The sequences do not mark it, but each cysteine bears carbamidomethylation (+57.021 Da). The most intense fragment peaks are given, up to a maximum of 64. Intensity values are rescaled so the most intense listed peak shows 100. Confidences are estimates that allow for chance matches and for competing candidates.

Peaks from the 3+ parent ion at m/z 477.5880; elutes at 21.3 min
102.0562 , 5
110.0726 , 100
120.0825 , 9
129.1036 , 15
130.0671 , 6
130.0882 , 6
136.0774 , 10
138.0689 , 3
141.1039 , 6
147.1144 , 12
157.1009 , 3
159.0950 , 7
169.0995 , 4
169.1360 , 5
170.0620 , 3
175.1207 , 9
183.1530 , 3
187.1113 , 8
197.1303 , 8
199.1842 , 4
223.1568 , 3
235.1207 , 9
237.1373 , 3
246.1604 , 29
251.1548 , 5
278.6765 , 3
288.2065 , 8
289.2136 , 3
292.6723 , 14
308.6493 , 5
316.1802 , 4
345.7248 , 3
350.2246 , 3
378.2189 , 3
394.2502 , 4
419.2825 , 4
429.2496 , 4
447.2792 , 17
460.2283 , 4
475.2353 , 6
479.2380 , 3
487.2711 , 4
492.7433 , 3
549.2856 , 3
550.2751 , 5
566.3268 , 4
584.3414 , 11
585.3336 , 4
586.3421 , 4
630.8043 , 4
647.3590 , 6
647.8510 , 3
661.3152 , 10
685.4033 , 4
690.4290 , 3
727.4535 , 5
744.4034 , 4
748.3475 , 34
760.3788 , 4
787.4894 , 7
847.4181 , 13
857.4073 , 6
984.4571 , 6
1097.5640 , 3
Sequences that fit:
- HPVLHVSWNDAR | 0.99
Modifications: none; Formula: C64H95N21O17; Monoisotopic mass: 1429.7215 Da; Precursor error: +14.4 ppm; Explained intensity: 63%; Backbone bonds with an ion: 10 of 11; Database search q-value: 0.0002; Measured neutral mass: 1429.742 Da; Order taken from the database: N9-D10
Ion assignments: Imm-H at 110.0726; Imm-W at 159.0950; internal VS-H2O at 169.0995; internal PV-CO at 169.1360; y1 at 175.1207; internal VS at 187.1113; internal PV at 197.1303; internal LH-CO at 223.1568; b2 at 235.1207; internal HV at 237.1373; y2 at 246.1604; internal LH at 251.1548; b5++ at 292.6723; b3-H2O at 316.1802; internal VLH at 350.2246; a4 at 419.2825; b4 at 447.2792; y4 at 475.2353; y8++ at 492.7433; y9++ at 549.2856; b5-H2O at 566.3268; b5 at 584.3414; y11++ at 647.3590; y5 at 661.3152; y6 at 748.3475; y7 at 847.4181; y9 at 1097.5640

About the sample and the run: Organism(s): Homo sapiens. The protease here was trypsin. Instrument and fragmentation method: Q Exactive, HCD.